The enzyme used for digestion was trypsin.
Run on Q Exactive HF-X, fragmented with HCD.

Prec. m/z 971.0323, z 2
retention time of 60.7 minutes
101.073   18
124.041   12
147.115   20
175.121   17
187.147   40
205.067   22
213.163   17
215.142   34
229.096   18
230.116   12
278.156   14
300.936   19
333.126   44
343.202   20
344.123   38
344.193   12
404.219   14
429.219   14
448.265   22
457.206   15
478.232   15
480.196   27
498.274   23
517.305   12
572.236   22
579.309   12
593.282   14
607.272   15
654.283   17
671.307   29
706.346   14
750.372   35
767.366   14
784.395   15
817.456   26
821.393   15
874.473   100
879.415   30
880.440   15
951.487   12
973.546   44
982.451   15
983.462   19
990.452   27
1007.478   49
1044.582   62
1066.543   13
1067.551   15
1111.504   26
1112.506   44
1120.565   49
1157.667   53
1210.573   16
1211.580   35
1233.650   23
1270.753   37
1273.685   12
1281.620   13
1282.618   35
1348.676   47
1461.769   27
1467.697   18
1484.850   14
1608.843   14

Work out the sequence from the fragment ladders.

Since the precursor at m/z 971.0323 has charge 2+, its neutral mass is 1940.050 Da.

y fragments, read from the C-terminus, starting with one water and one proton (19.018):
y1 147.115: +128.097 = K
y? 404.219: +257.104 = a gap (could be A + W, or E + Q, in either order)
y? 517.305: +113.086 = L/I
y? 817.456: +300.151 = residues not identified by this step
y? 874.473: +57.017 = G
y? 973.546: +99.073 = V
y? 1044.582: +71.036 = A
y? 1157.667: +113.085 = L/I
y? 1270.753: +113.086 = L/I
y? 1484.850: +214.097 = a gap (could be D + V, in either order)
Gap between the last y ion and the whole peptide (MH+): 456.21 = residues not identified by this step

b ions: N-terminus first, starting mass one proton (1.007):
b2 229.096: +228.089 = a gap (could be M + P, or N + N, in either order)
b3 344.123: +115.027 = D
b4 457.206: +113.083 = L/I
b5 572.236: +115.030 = D
b6 671.307: +99.071 = V
b7 784.395: +113.088 = L/I

Partial sequence: [gap 228.089]DLDVLLAVG[gap 300.151]L[gap 257.104]K. L stands for leucine or isoleucine, which have the same mass.

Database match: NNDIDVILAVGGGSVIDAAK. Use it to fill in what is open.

- NN: calculated 228.086, observed 228.089
- GGSV: calculated 300.143, observed 300.151
- DAA: calculated 257.101, observed 257.104
Peptide mass: 1940.021 Da (calculated).

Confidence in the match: almost certain, 99%
Fragment assignments:
y(10): 874.473
y(12): 1044.582
y(13): 1157.667
y(11): 973.546
b(3): 344.123
y(14): 1270.753
b(6): 671.307
y(9): 817.456
b(5): 572.236
y(1): 147.115
b(2): 229.096
b(6)-NH3: 654.283
b(4): 457.206
b(7): 784.395
b(7)-NH3: 767.366
y(16): 1484.850
y(4): 404.219
y(5): 517.305
b(9)-NH3: 951.487
Probable second peptide in the scan: GM(+15.99)QFLDLIQEGNMGLMK [z=2] - b(2) 205.067, y(2) 278.156, b(3) 333.126, y(4) 448.265, b(4) 480.196, y(5) 579.309, b(5) 593.282, y(7) 750.372, b(7) 821.393, y(8) 879.415, y(9) 1007.478, y(10) 1120.565, y(11) 1233.650, y(12) 1348.676, y(13) 1461.769, y(14) 1608.843